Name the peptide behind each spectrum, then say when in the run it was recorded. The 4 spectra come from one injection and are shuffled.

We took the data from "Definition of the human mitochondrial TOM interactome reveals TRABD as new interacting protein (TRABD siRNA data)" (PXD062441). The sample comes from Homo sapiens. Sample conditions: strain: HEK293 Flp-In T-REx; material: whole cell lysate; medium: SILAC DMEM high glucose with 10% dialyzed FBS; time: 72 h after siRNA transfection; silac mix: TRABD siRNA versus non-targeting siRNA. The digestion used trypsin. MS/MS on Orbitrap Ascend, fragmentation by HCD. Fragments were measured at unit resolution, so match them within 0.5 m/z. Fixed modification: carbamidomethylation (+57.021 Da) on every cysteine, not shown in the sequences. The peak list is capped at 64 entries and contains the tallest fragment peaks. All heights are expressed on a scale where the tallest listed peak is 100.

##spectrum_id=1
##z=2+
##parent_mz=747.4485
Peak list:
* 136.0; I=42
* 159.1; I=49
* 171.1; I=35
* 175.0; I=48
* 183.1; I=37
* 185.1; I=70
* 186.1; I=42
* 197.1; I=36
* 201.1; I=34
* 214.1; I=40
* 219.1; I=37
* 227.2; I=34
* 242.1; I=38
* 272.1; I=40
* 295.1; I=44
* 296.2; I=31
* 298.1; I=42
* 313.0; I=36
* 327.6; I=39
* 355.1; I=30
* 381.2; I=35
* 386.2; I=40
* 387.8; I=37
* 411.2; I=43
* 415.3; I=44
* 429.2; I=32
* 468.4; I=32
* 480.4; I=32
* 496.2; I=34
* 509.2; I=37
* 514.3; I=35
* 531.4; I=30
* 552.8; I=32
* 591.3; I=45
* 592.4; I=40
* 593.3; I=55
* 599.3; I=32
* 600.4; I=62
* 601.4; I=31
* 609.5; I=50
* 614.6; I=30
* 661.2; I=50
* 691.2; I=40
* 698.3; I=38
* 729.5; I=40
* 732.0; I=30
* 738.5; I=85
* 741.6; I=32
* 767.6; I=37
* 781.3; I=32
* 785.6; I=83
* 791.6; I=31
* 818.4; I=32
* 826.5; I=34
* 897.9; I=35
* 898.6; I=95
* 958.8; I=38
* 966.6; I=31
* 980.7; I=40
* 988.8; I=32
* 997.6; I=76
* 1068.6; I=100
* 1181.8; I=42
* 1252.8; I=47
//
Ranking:
  QIALAVLSTELAVR(+10.01) - almost certain
Assigned peaks: y1 = 185.1; a2 = 214.1; b2 = 242.1; y3 = 355.1; y4 = 468.4; y6 = 698.3; precursor-18^2+ = 738.5; y7 = 785.6; y8 = 898.6; y9 = 997.6; y10 = 1068.6; y11 = 1181.8; y12 = 1252.8
Eluted at 67.4 min

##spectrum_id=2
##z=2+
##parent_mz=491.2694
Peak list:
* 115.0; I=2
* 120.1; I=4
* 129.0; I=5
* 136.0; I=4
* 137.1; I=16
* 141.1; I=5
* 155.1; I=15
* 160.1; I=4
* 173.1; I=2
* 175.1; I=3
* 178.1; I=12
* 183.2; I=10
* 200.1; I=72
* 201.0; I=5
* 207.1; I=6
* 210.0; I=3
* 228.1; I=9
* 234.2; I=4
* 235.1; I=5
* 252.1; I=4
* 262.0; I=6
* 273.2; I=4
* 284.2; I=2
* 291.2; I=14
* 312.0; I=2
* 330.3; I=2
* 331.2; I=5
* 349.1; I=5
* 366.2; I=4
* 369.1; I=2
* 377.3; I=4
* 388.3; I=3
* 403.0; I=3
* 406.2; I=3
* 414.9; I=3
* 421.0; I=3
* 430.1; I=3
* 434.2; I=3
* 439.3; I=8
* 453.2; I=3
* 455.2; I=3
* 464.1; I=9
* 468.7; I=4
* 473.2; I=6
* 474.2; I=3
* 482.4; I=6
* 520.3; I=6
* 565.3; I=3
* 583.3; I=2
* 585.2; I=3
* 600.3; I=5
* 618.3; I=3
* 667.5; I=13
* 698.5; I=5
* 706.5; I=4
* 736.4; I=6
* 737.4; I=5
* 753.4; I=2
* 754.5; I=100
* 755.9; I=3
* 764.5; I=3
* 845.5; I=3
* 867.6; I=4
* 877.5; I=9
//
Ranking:
  NISFNDK(+8.01)K(+8.01) - almost certain
Assigned peaks: imm. F = 120.1; y1-18 = 137.1; y1 = 155.1; a2 = 200.1; b2 = 228.1; y2-18 = 273.2; y2 = 291.2; y3-18 = 388.3; y3 = 406.2; y4 = 520.3; y5 = 667.5; y6-18 = 736.4; y6 = 754.5; y7 = 867.6
Eluted at 18.5 min

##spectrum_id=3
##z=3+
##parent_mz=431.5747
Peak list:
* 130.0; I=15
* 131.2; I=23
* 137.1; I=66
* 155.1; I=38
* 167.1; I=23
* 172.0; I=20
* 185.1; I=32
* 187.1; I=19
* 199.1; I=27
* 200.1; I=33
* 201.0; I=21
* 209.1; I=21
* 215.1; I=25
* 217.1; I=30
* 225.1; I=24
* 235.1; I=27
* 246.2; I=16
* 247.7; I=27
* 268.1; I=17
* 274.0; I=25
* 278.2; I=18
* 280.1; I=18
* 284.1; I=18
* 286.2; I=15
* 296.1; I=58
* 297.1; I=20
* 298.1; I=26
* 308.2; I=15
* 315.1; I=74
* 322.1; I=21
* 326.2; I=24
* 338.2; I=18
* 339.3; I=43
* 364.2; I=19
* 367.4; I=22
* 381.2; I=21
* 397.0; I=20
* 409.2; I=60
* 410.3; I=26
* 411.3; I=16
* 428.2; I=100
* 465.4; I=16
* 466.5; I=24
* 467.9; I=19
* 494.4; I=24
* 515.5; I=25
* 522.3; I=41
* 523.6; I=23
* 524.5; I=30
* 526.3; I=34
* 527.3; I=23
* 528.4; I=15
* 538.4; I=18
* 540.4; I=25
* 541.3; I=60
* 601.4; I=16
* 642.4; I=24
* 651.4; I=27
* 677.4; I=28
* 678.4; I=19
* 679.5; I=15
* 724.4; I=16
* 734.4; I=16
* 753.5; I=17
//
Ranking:
  ASHLLETLLCK(+8.01) - almost certain
Assigned peaks: y1-18 = 137.1; y1 = 155.1; b3 = 296.1; y2-17 = 298.1; y2 = 315.1; b6^2+ = 326.2; a4 = 381.2; b4 = 409.2; y3 = 428.2; b5 = 522.3; y4 = 541.3; y5 = 642.4; b6 = 651.4; b7-18 = 734.4
Eluted at 55.2 min

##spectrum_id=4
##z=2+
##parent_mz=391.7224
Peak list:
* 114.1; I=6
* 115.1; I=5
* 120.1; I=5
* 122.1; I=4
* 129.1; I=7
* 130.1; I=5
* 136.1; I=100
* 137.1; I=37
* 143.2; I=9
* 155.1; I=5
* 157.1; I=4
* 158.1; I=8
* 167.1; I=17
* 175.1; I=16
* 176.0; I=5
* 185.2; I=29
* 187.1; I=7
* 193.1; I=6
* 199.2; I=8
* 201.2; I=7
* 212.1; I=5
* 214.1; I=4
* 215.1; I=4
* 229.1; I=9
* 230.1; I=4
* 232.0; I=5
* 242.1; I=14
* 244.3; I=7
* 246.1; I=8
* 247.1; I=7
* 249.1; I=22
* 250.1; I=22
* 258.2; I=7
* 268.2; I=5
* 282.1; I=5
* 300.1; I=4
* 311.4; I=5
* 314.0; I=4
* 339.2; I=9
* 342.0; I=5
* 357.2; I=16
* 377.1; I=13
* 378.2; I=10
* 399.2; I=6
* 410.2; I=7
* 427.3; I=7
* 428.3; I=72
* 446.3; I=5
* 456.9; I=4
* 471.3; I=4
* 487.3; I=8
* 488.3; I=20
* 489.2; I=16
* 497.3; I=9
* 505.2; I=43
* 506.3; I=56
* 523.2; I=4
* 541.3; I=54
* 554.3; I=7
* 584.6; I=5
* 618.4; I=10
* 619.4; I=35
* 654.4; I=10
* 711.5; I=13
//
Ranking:
  AGLLAGDR(+10.01) - almost certain
Assigned peaks: b2 = 129.1; y1-18 = 167.1; y1 = 185.2; a3 = 214.1; b3 = 242.1; y2 = 300.1; y3-18 = 339.2; y3 = 357.2; y4-18 = 410.2; y4 = 428.3; y5-18 = 523.2; y5 = 541.3; y6 = 654.4; y7 = 711.5
Eluted at 22.2 min